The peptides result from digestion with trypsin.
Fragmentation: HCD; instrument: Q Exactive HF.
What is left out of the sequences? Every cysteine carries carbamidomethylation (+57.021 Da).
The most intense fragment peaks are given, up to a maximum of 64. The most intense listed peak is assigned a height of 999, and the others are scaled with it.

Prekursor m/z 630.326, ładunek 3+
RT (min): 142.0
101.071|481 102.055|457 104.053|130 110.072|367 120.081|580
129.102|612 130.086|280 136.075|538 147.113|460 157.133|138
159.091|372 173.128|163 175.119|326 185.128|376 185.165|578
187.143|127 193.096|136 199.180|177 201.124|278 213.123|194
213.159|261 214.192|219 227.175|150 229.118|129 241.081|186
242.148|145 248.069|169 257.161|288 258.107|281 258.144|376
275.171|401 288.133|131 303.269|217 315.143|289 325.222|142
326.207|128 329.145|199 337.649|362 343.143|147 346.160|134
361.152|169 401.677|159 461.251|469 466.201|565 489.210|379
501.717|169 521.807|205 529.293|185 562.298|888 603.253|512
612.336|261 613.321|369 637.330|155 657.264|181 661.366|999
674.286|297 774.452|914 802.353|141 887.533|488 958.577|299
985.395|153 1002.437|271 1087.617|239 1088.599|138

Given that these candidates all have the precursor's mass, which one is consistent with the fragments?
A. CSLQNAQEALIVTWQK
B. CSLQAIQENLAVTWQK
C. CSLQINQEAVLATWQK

The peptide is CSLQNAQEALIVTWQK (A).

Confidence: 99%
Ion assignments:
147.113 → y1
275.171 → y2
461.251 → y3
562.298 → y4
661.366 → y5
774.452 → y6
887.533 → y7
958.577 → y8
1087.617 → y9
248.069 → b2
361.152 → b3
489.210 → b4
603.253 → b5
674.286 → b6
802.353 → b7
1002.437 → b9
129.102 → y1-18
130.086 → y1-17
257.161 → y2-18
258.144 → y2-17
343.143 → b3-18
657.264 → b6-17
985.395 → b9-17
157.133 → int. AL-28
173.128 → int. SL-28
185.128 → int. AL
185.165 → int. IV-28
199.180 → int. LI-28
201.124 → int. SL
213.159 → int. IV
227.175 → int. LI
242.148 → int. LQ
258.107 → int. QE
288.133 → int. TW
315.143 → int. WQ
329.145 → int. AQE
101.071 → imm(Q)
102.055 → imm(E)
159.091 → imm(W)